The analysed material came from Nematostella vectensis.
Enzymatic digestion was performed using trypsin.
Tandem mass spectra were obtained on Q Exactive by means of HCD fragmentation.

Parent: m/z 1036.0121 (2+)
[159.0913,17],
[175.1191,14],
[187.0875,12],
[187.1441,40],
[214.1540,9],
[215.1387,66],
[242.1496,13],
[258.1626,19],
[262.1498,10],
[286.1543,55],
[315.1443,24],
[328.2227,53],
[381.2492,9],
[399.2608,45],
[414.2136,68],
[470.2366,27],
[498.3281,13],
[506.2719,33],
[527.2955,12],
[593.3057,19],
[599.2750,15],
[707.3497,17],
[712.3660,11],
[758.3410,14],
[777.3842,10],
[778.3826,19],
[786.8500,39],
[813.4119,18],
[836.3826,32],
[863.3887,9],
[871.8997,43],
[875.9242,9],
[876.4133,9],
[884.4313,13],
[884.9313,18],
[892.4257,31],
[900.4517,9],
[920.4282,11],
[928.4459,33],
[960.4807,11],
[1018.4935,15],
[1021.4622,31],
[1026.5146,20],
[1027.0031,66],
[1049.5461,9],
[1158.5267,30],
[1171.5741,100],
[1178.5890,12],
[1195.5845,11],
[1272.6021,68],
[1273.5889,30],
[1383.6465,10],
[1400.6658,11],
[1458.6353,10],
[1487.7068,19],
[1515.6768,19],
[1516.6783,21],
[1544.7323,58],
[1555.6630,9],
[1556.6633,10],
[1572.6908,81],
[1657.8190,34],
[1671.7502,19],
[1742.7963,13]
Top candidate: VWQLGSQTPNFTLEGHEK
Probability correct: 0.99
Molecular formula: C93H139N25O29 | Monoisotopic mass: 2070.0171 Da | Precursor error: -3.6 ppm | Share of listed intensity explained: 43% | Protein: Coatomer subunit beta' (NEMVEDRAFT_v1g239070, A7RL77) | Residues: 169-186 | Precursor neutral mass: 2070.010 Da | Order taken from the database: V1-W2, P9-N10, G15-K18
Marked peaks:
159.0913 → W immonium
214.1540 → int. QL-CO
242.1496 → int. QL
258.1626 → a2+
286.1543 → b2+
315.1443 → int. WQ
414.2136 → b3+
470.2366 → y4+
527.2955 → b4+
599.2750 → y5+
712.3660 → y6+
813.4119 → y7+
884.4313 → y16-H2O++
884.9313 → y16-NH3++
900.4517 → b8+
960.4807 → y8+
1027.0031 → precursor-H2O++
1171.5741 → y10+
1272.6021 → y11+
1383.6465 → y12-NH3+
1400.6658 → y12+
1487.7068 → y13+
1544.7323 → y14+
1657.8190 → y15+
Probable co-eluting peptide: TLLAVGGWNHENANSPFSR, charge 2, m/z 1035.51; its peaks: y1+ 175.1191, b2+ 215.1387, y2+ 262.1498, b3+ 328.2227, b4+ 399.2608, b5+ 498.3281, y4+ 506.2719, y5+ 593.3057, y6+ 707.3497, y7+ 778.3826, y8+ 892.4257, y9+ 1021.4622, b10+ 1049.5461, y10+ 1158.5267, b11+ 1178.5890, y13+ 1515.6768, y14+ 1572.6908, y15+ 1671.7502, y16+ 1742.7963